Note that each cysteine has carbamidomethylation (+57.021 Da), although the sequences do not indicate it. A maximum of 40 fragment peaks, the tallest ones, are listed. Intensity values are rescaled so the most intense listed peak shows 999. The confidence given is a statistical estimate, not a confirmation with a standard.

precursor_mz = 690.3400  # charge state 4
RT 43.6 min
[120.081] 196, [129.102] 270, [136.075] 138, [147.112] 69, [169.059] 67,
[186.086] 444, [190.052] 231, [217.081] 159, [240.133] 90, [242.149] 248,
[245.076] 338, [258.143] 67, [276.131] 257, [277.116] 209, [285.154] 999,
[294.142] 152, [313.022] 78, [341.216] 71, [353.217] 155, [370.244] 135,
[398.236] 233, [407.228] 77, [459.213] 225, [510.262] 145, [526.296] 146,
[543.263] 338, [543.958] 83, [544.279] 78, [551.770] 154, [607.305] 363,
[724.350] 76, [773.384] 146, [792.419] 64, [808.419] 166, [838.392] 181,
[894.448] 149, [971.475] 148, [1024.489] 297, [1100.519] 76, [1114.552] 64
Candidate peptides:
  RRDETMQPAKPSFLEYFEQKEK picked at isotope +1 (0.85)
  RRDETMQ[Deamidated]PAKPSFLEYFEQKEK (0.05)
A deamidated peptide is hard to tell from a heavier isotope of the unmodified one.
Modifications: none
Formula: C122H189N33O38S
Theoretical neutral mass: 2756.3592 Da
Bonds covered: 8 of 21
Ion assignments, taking the likeliest candidate:
| m/z | ion |
|---|---|
| 607.305 | b10^2+ |
| 543.263 | b9^2+ |
| 129.102 | y1-H2O |
| 459.213 | b7^2+ |
| 120.081 | F immonium |
| 808.419 | y6 |
| 971.475 | y7 |
| 136.075 | Y immonium |
| 1100.519 | y8 |
| 724.350 | y11^2+ |
| 147.112 | y1 |
| 258.143 | y2-H2O |

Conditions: Sample: Homo sapiens. Proteolytic enzyme: trypsin. Fragmentation technique: HCD.